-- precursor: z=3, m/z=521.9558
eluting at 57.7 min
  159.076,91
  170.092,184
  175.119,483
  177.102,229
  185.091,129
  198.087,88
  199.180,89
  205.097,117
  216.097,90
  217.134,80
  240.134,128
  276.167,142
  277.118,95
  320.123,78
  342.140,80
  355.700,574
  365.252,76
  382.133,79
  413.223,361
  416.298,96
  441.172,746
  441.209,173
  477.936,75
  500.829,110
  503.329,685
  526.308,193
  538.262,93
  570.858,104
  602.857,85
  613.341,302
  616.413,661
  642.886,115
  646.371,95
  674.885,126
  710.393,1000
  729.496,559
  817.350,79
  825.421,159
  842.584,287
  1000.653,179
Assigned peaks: 159.076 -> int GT | 175.119 -> y1 | 198.087 -> b3-H2O | 216.097 -> b3 | 342.140 -> b5-H2O | 365.252 -> y6(2+) | 416.298 -> y3 | 500.829 -> y9(2+) | 503.329 -> y4 | 570.858 -> y11-CH4SO(2+) | 602.857 -> y11(2+) | 616.413 -> y5 | 642.886 -> y13-CH4SO(2+) | 646.371 -> y12(2+) | 674.885 -> y13(2+) | 729.496 -> y6 | 817.350 -> b10-H2O | 842.584 -> y7 | 1000.653 -> y9
Putative IDs:
#1 GGTGSGM(ox)GTLLISKIR	50%
#2 GGTGSGM(ox)GTLLLSKIR	50%
Mass alone cannot separate the I and L versions.

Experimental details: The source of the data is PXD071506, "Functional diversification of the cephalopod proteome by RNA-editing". Organisms in this study: Homo sapiens and Doryteuthis pealeii. The sample was digested using trypsin. Spectra from Orbitrap Exploris 480, fragmentation method HCD.